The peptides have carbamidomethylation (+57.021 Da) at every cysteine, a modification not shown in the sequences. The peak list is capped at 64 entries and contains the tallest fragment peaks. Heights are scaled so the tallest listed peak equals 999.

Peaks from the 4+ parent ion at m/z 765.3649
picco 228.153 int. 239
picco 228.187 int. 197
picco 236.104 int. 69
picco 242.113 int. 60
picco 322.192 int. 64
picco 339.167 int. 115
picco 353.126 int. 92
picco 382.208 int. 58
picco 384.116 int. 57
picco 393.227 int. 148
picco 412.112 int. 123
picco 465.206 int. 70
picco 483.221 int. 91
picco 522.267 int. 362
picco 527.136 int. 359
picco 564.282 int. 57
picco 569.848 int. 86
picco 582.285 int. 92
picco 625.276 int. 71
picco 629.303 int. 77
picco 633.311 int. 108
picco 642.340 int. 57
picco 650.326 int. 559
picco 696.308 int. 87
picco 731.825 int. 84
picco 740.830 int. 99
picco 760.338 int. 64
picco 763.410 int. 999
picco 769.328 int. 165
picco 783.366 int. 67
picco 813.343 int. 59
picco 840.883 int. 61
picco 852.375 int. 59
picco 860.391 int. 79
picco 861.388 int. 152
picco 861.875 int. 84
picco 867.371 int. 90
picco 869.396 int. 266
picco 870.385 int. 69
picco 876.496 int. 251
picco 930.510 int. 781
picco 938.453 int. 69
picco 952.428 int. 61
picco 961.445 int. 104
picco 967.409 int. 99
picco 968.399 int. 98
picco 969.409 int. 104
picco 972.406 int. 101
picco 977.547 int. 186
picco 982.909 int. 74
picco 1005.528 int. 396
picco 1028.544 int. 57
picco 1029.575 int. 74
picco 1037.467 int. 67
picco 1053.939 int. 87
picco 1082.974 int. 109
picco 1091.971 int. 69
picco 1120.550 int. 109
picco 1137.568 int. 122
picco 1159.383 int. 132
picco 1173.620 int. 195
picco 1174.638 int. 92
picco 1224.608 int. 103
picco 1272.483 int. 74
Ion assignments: 322.192 y2 +FR; 393.227 y3 +A; 522.267 y4 +E; 650.326 y5 +Q; 763.410 y6 +L; 382.208 y6²⁺; 876.496 y7 +I; 977.547 y8 +T; 1137.568 y9 +C; 1224.608 y10 +S; 840.883 b16²⁺; 869.396 b17²⁺ +G; 961.445 b19²⁺ +PS; 1091.971 b21²⁺ +CT; 1120.550 y9-NH3; 860.391 b17-H2O²⁺; 952.428 b19-H2O²⁺; 1082.974 b21-H2O²⁺; 242.113 internal GPS; 625.276 internal PENFH
Assignment: LSPENFHIGHDSSSTAGPSCTILQEAFR (high, 90%)
Calculated mass: 3057.4250 Da | Precursor error: +1.8 ppm | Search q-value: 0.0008 | Source protein: Beta-hexosaminidase (HEXB, F6VE62) | Position in protein: 49-76 | Taxon: Equus caballus | Order taken from the database: L1-A16, F27-R28

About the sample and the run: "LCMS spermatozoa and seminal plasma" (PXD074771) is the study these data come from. Biological source: Equus caballus. The sample: material: spermatozoa (semen pellet). Proteolysis: trypsin. Note that the data were acquired on Q Exactive HF with HCD fragmentation.